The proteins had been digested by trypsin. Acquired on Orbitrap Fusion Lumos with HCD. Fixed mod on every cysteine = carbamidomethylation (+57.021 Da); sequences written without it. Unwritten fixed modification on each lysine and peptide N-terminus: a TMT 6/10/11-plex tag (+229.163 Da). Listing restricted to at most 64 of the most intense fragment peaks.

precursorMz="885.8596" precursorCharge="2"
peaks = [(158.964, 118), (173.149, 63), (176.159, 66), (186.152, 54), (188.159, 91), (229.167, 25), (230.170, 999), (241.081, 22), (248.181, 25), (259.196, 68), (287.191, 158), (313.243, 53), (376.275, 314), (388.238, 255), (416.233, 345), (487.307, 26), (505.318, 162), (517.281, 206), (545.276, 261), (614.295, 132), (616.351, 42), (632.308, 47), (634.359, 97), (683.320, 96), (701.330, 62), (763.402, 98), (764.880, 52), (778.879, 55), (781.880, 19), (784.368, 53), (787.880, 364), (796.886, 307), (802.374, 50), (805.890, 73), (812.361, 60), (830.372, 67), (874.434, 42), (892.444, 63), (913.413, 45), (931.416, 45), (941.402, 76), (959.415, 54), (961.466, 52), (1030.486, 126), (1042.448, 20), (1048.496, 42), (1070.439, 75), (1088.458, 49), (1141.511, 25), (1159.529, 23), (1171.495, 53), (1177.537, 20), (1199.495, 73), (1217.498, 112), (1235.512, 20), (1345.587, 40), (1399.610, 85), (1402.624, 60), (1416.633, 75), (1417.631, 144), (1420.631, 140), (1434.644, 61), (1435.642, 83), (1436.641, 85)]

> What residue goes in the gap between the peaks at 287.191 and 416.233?
The gap comes to 129.042. The residue that fits is glutamate (E), residue mass 129.043.

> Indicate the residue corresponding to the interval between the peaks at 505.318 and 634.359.
gap=129.041; residue=glutamate (E); residue mass=129.043

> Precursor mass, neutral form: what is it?
1769.705 Da, i.e. (m/z − 1.00728) × 2.

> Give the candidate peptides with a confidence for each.
GEES(ph)S(ph)EEEEK
Confidence: 99%

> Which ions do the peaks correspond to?
230.170 is whole tag; 416.233 is b2; 376.275 is y1; 545.276 is b3; 388.238 is a2; 517.281 is a3; 505.318 is y2; 287.191 is b1; 614.295 is b4-H3PO4; 763.402 is y4; 634.359 is y3; 259.196 is a1; 892.444 is y5; 961.466 is y6-H3PO4; 874.434 is y5-H2O; 616.351 is y3-H2O; 487.307 is y2-H2O